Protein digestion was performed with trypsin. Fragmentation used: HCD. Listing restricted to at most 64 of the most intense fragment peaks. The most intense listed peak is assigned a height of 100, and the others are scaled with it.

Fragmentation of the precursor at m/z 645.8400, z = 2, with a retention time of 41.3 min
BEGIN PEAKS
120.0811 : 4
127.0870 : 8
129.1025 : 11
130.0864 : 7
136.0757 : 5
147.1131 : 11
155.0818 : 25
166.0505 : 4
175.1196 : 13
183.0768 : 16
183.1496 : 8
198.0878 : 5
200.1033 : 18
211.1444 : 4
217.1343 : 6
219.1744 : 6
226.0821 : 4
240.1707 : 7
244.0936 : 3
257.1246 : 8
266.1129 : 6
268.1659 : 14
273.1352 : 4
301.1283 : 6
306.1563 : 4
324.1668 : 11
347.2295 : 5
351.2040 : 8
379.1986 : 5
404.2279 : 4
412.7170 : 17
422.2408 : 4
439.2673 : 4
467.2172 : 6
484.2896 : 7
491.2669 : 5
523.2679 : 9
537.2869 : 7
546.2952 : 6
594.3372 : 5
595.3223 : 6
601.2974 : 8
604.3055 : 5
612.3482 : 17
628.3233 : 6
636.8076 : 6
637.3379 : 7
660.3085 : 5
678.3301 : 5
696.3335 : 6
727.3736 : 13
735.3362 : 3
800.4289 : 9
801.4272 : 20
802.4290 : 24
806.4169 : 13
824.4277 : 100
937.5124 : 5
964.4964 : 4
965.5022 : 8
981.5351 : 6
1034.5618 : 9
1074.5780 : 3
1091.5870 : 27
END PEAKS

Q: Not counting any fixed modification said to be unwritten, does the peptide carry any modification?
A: Yes, it carries deamidation on N7.

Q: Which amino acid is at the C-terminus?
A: Lysine, K.

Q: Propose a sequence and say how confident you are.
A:
- AQGPLPN[Deamidated]QHSLK: firm, 99%

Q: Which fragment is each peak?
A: GP-28 internal 127.0870; y1-18 129.1025; y1-17 130.0864; y1 147.1131; GP internal 155.0818; b2-17 183.0768; PL-28 internal 183.1496; b2 200.1033; PL internal 211.1444; N[Deamidated]Q internal 244.0936; b3 257.1246; GPL internal 268.1659; y3 347.2295; y7(2+) 412.7170; y4 484.2896; y10-18(2+) 537.2869; y10(2+) 546.2952; y5-18 594.3372; y5-17 595.3223; y5 612.3482; p-17(2+) 637.3379; y6 727.3736; y7-18 806.4169; y7 824.4277; y8 937.5124; y9 1034.5618; y10 1091.5870

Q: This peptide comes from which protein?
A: Angiomotin (AMOT, Q4VCS5), residues 220 to 231.

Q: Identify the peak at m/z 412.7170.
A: m/z 412.7170 is due to y7(2+), that is, the last 7 residues (PNQHSLK), charge 2+.

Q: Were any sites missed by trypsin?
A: The peptide contains none.